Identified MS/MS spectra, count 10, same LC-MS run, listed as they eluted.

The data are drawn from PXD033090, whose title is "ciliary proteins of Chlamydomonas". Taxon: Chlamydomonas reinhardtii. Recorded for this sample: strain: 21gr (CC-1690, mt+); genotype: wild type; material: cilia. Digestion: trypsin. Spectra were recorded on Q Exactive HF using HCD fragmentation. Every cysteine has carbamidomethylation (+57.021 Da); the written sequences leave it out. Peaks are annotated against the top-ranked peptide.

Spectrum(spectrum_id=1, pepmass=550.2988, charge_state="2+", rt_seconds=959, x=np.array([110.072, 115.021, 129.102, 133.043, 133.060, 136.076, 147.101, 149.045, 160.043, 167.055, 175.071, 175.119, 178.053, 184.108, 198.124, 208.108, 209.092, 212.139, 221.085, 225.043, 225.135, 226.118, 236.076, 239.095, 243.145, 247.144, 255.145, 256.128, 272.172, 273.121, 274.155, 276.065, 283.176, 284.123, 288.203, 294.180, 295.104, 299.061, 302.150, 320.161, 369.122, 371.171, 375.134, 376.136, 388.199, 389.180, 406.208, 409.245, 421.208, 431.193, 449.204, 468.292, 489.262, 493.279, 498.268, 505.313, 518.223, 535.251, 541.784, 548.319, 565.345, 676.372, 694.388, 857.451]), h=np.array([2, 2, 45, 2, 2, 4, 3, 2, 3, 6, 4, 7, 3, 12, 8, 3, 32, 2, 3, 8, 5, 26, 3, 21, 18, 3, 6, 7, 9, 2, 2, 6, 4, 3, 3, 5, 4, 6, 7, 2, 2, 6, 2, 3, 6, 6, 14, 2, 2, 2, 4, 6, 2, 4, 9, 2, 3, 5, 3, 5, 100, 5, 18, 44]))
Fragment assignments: 136.076 imm Y | 175.119 y1 | 225.135 b2-H2O | 226.118 b2-NH3 | 243.145 b2 | 255.145 y2-NH3 | 272.172 y2 | 283.176 y5^2 | 294.180 internal-PPV | 388.199 b3-H2O | 389.180 b3-NH3 | 406.208 b3 | 421.208 internal-KYE | 468.292 y4 | 493.279 y8^2 | 518.223 b4-NH3 | 535.251 b4 | 541.784 prec-NH3^2 | 548.319 y5-NH3 | 565.345 y5 | 676.372 y6-H2O | 694.388 y6 | 857.451 y7
Leading candidate: NKYEPPVPR [confident, 99%]

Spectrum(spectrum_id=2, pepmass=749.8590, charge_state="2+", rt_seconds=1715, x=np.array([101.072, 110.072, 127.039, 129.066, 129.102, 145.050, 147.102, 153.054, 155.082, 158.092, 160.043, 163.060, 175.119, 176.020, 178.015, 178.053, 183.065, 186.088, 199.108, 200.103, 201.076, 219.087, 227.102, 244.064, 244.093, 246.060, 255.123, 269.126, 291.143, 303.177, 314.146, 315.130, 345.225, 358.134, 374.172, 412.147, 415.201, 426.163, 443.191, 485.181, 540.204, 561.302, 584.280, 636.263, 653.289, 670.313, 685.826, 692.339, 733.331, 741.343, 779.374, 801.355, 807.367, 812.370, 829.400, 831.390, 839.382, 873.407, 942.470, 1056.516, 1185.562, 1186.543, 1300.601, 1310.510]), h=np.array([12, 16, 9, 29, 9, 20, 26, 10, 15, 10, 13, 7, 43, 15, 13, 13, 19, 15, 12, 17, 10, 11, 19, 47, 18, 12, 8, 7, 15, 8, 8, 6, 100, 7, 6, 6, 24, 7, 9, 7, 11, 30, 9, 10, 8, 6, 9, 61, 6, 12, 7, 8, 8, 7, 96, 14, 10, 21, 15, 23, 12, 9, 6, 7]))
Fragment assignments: 101.072 a2 | 110.072 imm H | 129.066 b2 | 158.092 y1-NH3 | 175.119 y1 | 186.088 internal-AN | 200.103 b3 | 244.093 internal-NE | 314.146 b4 | 315.130 internal-ANE | 345.225 y3 | 358.134 internal-NEN | 415.201 y7^2 | 426.163 b5-NH3 | 443.191 b5 | 485.181 internal-HMTD | 540.204 b6-NH3 | 561.302 y5 | 584.280 y10-H2O^2 | 653.289 b7-NH3 | 670.313 b7 | 685.826 y12^2 | 692.339 y6 | 741.343 prec-NH3^2 | 779.374 a8 | 807.367 b8 | 812.370 y7-NH3 | 829.400 y7 | 942.470 y8 | 1056.516 y9 | 1185.562 y10
Leading candidate: GAANENIHMTDGIR [confident, 99%]

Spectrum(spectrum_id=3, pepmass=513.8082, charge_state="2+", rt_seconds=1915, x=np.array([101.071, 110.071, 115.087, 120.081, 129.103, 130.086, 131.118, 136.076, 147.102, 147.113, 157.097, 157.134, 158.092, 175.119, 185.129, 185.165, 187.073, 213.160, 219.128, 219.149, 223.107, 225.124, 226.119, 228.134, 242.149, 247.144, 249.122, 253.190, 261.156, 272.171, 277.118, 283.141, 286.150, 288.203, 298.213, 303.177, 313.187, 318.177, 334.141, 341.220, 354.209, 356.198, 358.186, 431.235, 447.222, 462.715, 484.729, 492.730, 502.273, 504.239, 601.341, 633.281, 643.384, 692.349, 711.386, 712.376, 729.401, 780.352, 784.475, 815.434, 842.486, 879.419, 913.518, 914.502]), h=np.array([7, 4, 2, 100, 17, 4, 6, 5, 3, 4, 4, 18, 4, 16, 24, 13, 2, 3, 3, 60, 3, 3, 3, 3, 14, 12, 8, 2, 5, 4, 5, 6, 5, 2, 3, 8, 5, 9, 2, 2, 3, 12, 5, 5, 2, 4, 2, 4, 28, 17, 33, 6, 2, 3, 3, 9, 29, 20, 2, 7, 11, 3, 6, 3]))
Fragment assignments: 101.071 imm Q | 157.134 a2 | 158.092 y1-NH3 | 175.119 y1 | 185.129 b2 | 286.150 y2-NH3 | 298.213 b3 | 303.177 y2 | 313.187 internal-AIQ | 341.220 internal-IQV | 431.235 y3 | 502.273 y4 | 601.341 y5 | 712.376 y6-NH3 | 729.401 y6 | 842.486 y7 | 913.518 y8
Leading candidate: LAIQVAQQR [confident, 99%]
Probably mixed in: FVFEGEGNK, 2+, precursor 513.75. Ions: 147.113 y1 | 247.144 b2 | 261.156 y2 | 318.177 y3 | 447.222 y4 | 504.239 y5 | 633.281 y6 | 780.352 y7 | 879.419 y8

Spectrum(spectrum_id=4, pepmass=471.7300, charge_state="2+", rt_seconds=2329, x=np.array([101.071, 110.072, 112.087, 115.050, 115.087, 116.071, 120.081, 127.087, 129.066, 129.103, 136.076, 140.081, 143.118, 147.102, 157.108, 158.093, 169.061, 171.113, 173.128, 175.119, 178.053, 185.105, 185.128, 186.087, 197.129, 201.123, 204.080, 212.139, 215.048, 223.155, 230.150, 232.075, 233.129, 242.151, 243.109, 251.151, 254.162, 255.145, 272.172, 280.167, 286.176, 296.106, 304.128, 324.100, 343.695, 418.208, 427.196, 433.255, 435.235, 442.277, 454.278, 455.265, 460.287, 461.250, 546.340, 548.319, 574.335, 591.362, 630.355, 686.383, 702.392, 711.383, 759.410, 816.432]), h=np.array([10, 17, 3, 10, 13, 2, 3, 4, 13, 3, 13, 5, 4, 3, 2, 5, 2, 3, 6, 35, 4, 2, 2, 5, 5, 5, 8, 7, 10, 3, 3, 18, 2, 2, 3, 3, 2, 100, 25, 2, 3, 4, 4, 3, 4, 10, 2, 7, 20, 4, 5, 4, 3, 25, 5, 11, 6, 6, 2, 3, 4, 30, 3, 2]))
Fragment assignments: 112.087 imm R-NH3 | 136.076 imm Y | 157.108 y1-H2O | 158.093 y1-NH3 | 175.119 y1 | 204.080 a2 | 232.075 b2 | 418.208 y3-NH3 | 435.235 y3 | 548.319 y4 | 711.383 y5
Leading candidate: ACYLPYR [probable, 90%]; else ACYLYPR [unlikely, 5%]
These differ by one swap of neighbours.

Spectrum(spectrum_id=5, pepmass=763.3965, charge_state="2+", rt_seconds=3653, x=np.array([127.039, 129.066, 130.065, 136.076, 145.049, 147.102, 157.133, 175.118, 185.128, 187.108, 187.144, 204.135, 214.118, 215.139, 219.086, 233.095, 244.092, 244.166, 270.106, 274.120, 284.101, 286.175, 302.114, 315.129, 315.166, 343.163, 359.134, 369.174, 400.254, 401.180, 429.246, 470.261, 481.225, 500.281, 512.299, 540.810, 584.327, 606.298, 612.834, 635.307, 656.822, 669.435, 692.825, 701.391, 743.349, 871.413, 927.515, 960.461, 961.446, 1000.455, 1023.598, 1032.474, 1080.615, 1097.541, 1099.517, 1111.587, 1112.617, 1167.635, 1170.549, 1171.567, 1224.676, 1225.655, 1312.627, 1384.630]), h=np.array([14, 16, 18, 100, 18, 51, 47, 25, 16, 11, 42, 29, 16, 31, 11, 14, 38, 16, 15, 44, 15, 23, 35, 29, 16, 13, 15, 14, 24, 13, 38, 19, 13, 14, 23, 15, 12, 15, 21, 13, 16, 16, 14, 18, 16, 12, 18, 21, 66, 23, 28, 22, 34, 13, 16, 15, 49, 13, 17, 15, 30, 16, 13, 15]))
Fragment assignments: 187.108 y2-NH3 | 204.135 y2 | 274.120 a2 | 284.101 b2-H2O | 286.175 y3-NH3 | 302.114 b2 | 359.134 b3 | 400.254 y4 | 512.299 y9^2 | 540.810 y10^2 | 584.327 y11^2 | 612.834 y12^2 | 669.435 y6 | 1023.598 y9 | 1080.615 y10 | 1167.635 y11 | 1224.676 y12
Leading candidate: DWGSGPQELRPVGK [confident, 99%]

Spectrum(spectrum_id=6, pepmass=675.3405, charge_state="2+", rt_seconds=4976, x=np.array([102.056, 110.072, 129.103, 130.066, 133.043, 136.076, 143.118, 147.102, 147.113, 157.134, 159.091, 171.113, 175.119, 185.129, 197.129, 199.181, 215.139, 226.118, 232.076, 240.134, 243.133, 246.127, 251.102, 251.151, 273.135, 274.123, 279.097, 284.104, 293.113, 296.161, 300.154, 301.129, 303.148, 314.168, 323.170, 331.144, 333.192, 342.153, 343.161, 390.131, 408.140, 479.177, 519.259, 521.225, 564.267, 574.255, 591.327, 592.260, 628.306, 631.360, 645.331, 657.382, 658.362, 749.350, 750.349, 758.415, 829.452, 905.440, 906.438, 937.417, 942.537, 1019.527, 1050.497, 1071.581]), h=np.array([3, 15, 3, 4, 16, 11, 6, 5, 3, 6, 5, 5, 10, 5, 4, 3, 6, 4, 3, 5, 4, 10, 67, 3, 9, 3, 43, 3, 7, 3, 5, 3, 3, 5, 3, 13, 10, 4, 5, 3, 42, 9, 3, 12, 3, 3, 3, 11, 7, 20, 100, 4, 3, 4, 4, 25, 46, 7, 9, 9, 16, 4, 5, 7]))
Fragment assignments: 102.056 imm E | 136.076 imm Y | 157.134 internal-IA-CO | 175.119 y1 | 185.129 internal-IA | 215.139 internal-EI-CO | 226.118 internal-PQ | 243.133 internal-EI | 251.102 a2 | 279.097 b2 | 293.113 internal-YE | 296.161 internal-EIA-H2O | 314.168 internal-EIA | 323.170 y6^2 | 390.131 b3-H2O | 408.140 b3 | 521.225 b4 | 564.267 a5 | 574.255 b5-H2O | 592.260 b5 | 628.306 y6-NH3 | 645.331 y6 | 758.415 y7 | 829.452 y8 | 942.537 y9 | 1071.581 y10
Leading candidate: DYEIAIPQTGSR [confident, 99%]

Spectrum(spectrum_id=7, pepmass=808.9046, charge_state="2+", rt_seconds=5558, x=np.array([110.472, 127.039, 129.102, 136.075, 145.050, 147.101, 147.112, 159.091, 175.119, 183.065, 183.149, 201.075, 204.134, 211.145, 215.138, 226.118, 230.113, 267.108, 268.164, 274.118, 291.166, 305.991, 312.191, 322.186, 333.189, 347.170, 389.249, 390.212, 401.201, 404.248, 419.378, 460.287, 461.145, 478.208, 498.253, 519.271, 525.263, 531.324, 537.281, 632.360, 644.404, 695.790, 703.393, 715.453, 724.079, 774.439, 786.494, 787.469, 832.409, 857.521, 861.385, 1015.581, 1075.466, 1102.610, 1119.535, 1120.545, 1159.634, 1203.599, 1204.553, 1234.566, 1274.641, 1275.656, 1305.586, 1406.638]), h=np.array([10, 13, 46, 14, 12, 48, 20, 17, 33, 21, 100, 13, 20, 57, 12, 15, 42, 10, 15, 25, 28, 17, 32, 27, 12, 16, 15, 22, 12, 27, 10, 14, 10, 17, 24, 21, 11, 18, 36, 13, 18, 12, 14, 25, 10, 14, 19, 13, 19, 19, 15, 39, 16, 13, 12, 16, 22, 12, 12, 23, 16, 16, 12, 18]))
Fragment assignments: 175.119 y1 | 389.249 y3 | 460.287 y4 | 531.324 y5 | 644.404 y6 | 715.453 y7 | 786.494 y8 | 857.521 y9 | 1015.581 y11 | 1102.610 y12 | 1159.634 y13
Leading candidate: GGGGGGDGSGTAAALAALTR [confident, 99%]

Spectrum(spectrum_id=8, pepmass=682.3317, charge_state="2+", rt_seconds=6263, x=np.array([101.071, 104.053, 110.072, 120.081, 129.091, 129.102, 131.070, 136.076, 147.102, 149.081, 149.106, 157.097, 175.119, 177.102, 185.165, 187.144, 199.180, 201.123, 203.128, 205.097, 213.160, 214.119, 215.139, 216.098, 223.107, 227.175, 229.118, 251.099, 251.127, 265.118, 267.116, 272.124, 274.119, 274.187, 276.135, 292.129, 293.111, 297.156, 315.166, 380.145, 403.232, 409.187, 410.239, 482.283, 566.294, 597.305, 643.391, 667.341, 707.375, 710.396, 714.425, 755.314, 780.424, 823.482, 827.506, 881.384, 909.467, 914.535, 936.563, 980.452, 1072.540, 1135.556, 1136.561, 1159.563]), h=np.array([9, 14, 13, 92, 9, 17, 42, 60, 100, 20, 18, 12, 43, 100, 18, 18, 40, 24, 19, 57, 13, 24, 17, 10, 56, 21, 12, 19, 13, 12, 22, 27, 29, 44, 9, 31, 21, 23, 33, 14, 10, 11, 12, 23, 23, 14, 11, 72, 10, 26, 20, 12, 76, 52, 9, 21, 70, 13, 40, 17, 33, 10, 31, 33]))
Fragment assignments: 120.081 imm F | 136.076 imm Y | 175.119 y1 | 177.102 a2 | 187.144 internal-IT-CO | 201.123 internal-EV-CO | 205.097 b2 | 215.139 internal-IT | 229.118 internal-EV | 265.118 internal-TY | 274.119 b3-H2O | 274.187 y2 | 292.129 b3 | 293.111 internal-YE | 380.145 internal-SYE | 403.232 y3 | 566.294 y4 | 667.341 y5 | 780.424 y6 | 909.467 y7 | 1072.540 y8 | 1159.563 y9
Leading candidate: GFSYEITYEVR [confident, 99%]

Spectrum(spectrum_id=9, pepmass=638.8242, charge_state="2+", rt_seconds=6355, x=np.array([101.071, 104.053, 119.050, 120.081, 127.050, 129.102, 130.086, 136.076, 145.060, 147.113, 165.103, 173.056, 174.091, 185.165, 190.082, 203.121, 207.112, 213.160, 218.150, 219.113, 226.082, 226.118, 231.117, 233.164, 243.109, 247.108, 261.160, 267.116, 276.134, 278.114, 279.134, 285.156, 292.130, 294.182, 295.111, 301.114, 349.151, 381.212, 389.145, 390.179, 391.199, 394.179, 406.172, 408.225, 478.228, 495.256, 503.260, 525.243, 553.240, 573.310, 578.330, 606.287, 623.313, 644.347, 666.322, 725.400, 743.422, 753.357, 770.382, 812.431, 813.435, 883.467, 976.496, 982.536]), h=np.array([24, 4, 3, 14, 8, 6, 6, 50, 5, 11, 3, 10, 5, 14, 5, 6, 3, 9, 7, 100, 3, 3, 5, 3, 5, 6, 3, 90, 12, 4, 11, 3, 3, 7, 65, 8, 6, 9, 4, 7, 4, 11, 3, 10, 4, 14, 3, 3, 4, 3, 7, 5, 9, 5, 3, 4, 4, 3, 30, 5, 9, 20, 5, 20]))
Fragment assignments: 101.071 imm Q | 104.053 imm M | 120.081 imm F | 129.102 y1-H2O | 130.086 y1-NH3 | 136.076 imm Y | 147.113 y1 | 185.165 internal-VI-CO | 203.121 internal-MV-CO | 213.160 internal-VI | 218.150 y2 | 231.117 internal-MV | 233.164 internal-IF-CO | 243.109 internal-QN | 261.160 internal-IF | 267.116 a2 | 276.134 internal-FQ | 278.114 internal-NY | 295.111 b2 | 349.151 internal-NYA | 381.212 y3 | 390.179 internal-FQN | 394.179 b3 | 406.172 internal-QNY | 478.228 y4-NH3 | 495.256 y4 | 503.260 internal-IFQN | 553.240 internal-FQNY | 606.287 y5-NH3 | 623.313 y5 | 753.357 y6-NH3 | 770.382 y6 | 883.467 y7 | 982.536 y8
Leading candidate: YMVIFQNYAK [confident, 99%]
Probably mixed in: GDQYSFGINFK, 2+, precursor 638.30. Ions: 173.056 b2 | 294.182 y2 | 301.114 b3 | 408.225 y3 | 578.330 y5 | 725.400 y6 | 812.431 y7

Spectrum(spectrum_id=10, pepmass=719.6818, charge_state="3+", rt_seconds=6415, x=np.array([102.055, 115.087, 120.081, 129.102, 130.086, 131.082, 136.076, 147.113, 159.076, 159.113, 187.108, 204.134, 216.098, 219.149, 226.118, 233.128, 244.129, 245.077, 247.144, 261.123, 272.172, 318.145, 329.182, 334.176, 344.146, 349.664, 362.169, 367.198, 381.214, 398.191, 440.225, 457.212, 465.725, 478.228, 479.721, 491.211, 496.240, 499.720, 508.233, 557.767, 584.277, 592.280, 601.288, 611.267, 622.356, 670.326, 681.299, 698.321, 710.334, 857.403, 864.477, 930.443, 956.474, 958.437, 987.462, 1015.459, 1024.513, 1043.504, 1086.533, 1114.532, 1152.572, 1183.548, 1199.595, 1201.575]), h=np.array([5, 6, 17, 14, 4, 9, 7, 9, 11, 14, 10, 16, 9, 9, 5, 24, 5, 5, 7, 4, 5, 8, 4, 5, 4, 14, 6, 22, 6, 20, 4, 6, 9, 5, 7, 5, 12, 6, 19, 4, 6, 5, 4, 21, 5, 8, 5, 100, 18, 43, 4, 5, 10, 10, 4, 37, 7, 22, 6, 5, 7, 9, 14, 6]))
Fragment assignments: 102.055 imm E | 120.081 imm F | 129.102 y1-H2O | 130.086 y1-NH3 | 136.076 imm Y | 147.113 y1 | 187.108 y2-NH3 | 204.134 y2 | 219.149 internal-VF-CO | 226.118 internal-GVS-H2O | 233.128 internal-PY-CO | 244.129 internal-GVS | 245.077 internal-DE | 247.144 internal-VF | 261.123 internal-PY | 318.145 internal-PYG | 334.176 internal-SVF | 344.146 internal-VDE | 349.664 b7^2 | 362.169 internal-FVD | 367.198 y3 | 398.191 b8^2 | 440.225 b4 | 478.228 y4-H2O | 479.721 b9^2 | 491.211 internal-FVDE | 496.240 y4 | 499.720 b10-NH3^2 | 508.233 b10^2 | 557.767 b11^2 | 584.277 b6 | 592.280 b12-H2O^2 | 601.288 b12^2 | 611.267 y5 | 670.326 a7 | 681.299 b7-NH3 | 698.321 b7 | 710.334 y6 | 857.403 y7 | 930.443 a9 | 956.474 y8 | 958.437 b9 | 987.462 a10 | 1015.459 b10 | 1043.504 y9 | 1086.533 a11 | 1114.532 b11 | 1183.548 b12-H2O | 1199.595 y11
Leading candidate: RPGESGNPYGVSVFVDEYGK [confident, 99%]
Probably mixed in: SAEGACELLQSFK, 2+, precursor 720.35. Ions: 159.076 b2 | 381.214 y3 | 622.356 y5 | 864.477 y7 | 1024.513 y8 | 1152.572 y10